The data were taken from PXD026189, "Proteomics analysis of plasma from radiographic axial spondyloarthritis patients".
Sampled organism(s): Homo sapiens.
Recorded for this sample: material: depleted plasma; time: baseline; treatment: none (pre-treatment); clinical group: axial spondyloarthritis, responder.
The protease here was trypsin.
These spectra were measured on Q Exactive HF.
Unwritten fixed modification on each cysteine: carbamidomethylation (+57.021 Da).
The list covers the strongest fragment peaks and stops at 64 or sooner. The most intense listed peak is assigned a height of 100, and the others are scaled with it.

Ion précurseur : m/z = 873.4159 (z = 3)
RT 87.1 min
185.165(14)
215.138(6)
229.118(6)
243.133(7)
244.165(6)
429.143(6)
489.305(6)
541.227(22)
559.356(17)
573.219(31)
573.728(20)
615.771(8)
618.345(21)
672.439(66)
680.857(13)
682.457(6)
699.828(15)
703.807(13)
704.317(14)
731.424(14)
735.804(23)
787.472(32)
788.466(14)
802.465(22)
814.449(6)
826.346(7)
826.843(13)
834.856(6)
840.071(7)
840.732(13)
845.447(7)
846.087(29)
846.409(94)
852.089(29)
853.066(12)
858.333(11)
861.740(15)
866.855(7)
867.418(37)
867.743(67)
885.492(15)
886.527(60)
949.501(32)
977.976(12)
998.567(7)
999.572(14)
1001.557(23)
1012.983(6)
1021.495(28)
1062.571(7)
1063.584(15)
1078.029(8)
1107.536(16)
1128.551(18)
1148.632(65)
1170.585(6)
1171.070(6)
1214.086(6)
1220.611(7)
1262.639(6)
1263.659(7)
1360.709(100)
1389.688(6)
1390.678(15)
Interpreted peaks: 1360.709 y12, 867.743 precursor-NH3 3+, 672.439 y6, 1148.632 y10, 886.527 y8, 867.418 precursor-H2O 3+, 787.472 y7, 1021.495 y18 2+, 1001.557 y9, 1128.551 y20 2+, 559.356 y5, 680.857 y12 2+, 977.976 y17 2+, 1078.029 y19 2+, 1263.659 y11, 215.138 int. TL, 1012.983 y18-NH3 2+, 229.118 int. DL
Sequences that fit:
* QSM(ox)TLSSEVQIPDFDVDLGTILR with a calcium ion in place of two protons (+37.947 Da) (unlocalised) - 90%
Source protein: Apolipoprotein B-100 (APOB, P04114); Location: 1056-1078; Species: Homo sapiens; Precursor neutral mass: 2617.226 Da